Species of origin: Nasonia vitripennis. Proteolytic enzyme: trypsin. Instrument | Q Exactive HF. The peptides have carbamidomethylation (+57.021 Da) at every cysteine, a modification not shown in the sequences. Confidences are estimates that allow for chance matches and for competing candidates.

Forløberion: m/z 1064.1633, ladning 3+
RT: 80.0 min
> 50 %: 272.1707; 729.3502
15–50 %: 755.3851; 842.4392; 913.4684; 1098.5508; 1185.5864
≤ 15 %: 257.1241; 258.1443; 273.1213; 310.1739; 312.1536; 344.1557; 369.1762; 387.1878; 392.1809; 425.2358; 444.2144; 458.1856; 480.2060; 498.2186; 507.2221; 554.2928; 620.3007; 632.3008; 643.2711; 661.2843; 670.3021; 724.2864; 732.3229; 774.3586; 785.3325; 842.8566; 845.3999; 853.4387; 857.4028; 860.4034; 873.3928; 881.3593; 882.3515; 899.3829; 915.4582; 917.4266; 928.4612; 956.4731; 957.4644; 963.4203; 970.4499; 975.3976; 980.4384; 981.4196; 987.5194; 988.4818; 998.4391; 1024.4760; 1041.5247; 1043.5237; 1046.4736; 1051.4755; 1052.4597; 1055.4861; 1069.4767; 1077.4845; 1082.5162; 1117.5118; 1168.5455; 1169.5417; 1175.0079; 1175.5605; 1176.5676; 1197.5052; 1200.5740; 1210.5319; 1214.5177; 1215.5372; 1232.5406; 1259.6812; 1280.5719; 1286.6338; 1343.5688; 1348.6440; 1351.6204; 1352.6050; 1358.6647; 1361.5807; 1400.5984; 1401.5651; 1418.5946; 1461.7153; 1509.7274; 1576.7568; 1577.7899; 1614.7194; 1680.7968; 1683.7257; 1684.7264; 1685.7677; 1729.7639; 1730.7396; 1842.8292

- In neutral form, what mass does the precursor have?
  Using (m/z − 1.00728) × 3, the mass is 3189.468 Da.

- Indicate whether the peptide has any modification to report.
  No modifications to list.

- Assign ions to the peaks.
  y2 +PR (272.1707), y6 (632.3008), y7 +P (729.3502), y8 +L (842.4392), y9 +A (913.4684), y10 +Q (1041.5247), y11 +G (1098.5508), y12 +S (1185.5864), y13 +Y (1348.6440), y14 +L (1461.7153), y15 +D (1576.7568), y18++ +GPV (915.4582), b3 +SGL (258.1443), b4 +E (387.1878), b5 +G (444.2144), b7 +PE (670.3021), b8 +D (785.3325), b9 +N (899.3829), b10 +V (998.4391), b11 +A (1069.4767), b12 +Y (1232.5406), b13 +E (1361.5807), b14 +G (1418.5946), b16 +PV (1614.7194), b17 +D (1729.7639), b18 +L (1842.8292), y12-NH3 (1168.5455), b4-H2O (369.1762), b9-H2O (881.3593), b9-NH3 (882.3515), b10-H2O (980.4384), b10-NH3 (981.4196), b11-H2O (1051.4755), b11-NH3 (1052.4597), b12-H2O (1214.5177), b13-H2O (1343.5688), b14-H2O (1400.5984), b14-NH3 (1401.5651), a10 (970.4499), internal-GQA (257.1241), internal-PVD (312.1536), internal-SGQA (344.1557), internal-DLY (392.1809), internal-PVDL (425.2358), internal-EDNV (458.1856), y12-NH3 M+1 (1169.5417)

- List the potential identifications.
  SGLEGPEDNVAYEGPVDLYSGQALPSTGDPR
Assignment confidence: 99%